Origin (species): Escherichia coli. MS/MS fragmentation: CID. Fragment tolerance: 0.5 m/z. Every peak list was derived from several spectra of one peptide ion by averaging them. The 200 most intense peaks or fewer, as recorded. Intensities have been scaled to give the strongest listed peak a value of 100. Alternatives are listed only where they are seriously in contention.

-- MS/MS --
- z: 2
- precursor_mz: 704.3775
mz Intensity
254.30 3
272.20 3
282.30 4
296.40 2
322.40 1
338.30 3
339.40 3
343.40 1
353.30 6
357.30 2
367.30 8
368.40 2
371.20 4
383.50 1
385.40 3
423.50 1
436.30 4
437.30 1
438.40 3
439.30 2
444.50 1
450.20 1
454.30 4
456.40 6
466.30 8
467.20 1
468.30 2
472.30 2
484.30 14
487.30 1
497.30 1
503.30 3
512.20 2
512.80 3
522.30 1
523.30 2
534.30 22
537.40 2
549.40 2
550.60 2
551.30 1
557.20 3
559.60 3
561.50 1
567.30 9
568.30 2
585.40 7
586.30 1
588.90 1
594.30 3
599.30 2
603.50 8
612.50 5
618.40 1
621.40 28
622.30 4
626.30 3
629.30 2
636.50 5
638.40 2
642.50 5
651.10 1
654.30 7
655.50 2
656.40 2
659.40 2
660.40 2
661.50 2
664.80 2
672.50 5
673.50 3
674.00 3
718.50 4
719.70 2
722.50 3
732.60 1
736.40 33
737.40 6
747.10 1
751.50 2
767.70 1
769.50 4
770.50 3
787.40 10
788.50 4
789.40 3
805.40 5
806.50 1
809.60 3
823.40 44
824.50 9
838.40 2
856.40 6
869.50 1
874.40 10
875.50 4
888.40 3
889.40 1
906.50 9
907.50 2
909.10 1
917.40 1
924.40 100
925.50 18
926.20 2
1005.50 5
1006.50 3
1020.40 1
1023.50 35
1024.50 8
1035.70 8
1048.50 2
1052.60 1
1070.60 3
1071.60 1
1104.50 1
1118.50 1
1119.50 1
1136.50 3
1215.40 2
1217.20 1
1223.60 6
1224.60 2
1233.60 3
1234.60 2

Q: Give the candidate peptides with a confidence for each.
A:
1. ALSIVTSDSPVYR - firm

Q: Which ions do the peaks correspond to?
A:
y8+: 924.40
y7+: 823.40
y9+: 1023.50
y6+: 736.40
y5+: 621.40
y4+: 534.30
y8+ M+1: 925.50
b5+: 484.30
b9+: 874.40
b8+: 787.40
b6-H2O+: 567.30
y8-H2O+: 906.50
y7+ M+1: 824.50
b4-H2O+: 367.30
y9+ M+1: 1024.50
b5-H2O+: 466.30
b7-H2O+: 654.30
b6+: 585.40
a5+: 456.40
y11+: 1223.60
y6+ M+1: 737.40
b9-H2O+: 856.40
b7+: 672.50
y7-H2O+: 805.40
y9-H2O+: 1005.50
b8+ M+1: 788.50
b9+ M+1: 875.50
y5+ M+1: 622.30
y2+: 338.30
y10+: 1136.50
b12+: 1233.60
b11+: 1070.60
b3+: 272.20
b12+ M+1: 1234.60
y11+ M+1: 1224.60
b4-H2O+ M+1: 368.40
b6-H2O+ M+1: 568.30
b11+ M+1: 1071.60
b6+ M+1: 586.30
y7-H2O+ M+1: 806.50
b5-H2O+ M+1: 467.20

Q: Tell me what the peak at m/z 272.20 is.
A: The signal at m/z 272.20 is annotated b3+: the first 3 residues (ALS), charge 1+.

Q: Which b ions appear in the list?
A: b3, b5, b6, b7, b8, b9, b11 and b12.

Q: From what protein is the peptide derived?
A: Protein nucleotidyltransferase SelO (selO, P77649), residues 147 to 159.

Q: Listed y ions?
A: y2, y4, y5, y6, y7, y8, y9, y10 and y11.